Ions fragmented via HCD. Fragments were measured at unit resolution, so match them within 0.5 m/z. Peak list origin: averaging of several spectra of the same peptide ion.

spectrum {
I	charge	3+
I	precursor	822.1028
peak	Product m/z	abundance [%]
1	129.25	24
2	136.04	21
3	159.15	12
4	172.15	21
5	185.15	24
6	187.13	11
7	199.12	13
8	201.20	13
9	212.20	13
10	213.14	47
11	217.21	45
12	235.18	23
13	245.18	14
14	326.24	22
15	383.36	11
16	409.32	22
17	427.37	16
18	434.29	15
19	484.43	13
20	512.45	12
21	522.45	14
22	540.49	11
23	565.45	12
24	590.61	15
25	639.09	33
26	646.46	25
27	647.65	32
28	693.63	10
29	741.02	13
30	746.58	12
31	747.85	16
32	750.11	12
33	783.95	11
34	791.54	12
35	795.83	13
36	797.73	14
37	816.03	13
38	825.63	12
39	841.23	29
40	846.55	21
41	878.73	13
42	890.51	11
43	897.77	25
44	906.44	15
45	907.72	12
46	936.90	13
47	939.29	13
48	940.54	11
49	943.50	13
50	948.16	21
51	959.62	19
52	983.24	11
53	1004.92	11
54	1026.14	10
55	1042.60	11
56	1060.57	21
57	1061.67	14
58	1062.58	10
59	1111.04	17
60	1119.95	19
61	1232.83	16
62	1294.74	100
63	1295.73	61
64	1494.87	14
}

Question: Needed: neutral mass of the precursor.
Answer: With 1.00728 as the proton mass, (m/z − 1.00728) × 3 = 2463.287 Da.

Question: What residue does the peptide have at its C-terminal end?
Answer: That is arginine (R).

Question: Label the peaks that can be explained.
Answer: 217.21: a2 | 245.18: b2 | 434.29: y3 | 639.09: y11-H2O^2 | 646.46: y5 | 647.65: y11^2 | 741.02: y20^3 | 747.85: y13^2 | 797.73: y14^2 | 841.23: y15^2 | 846.55: y7 | 897.77: y16^2 | 939.29: y17-H2O^2 | 948.16: y17^2 | 959.62: y8 | 1004.92: y18^2 | 1042.60: y9-H2O | 1060.57: y9 | 1061.67: y9 13C | 1111.04: y20^2 | 1294.74: y11 | 1295.73: y11 13C | 1494.87: y13

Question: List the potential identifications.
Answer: MLPDITLSVTVPHTLSLPDQMR
Probability: 99%
Close rivals: none close

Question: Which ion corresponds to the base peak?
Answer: m/z 1294.74, ion y11, the last 11 residues (PHTLSLPDQMR), charge 1+.

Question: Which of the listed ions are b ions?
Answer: b2.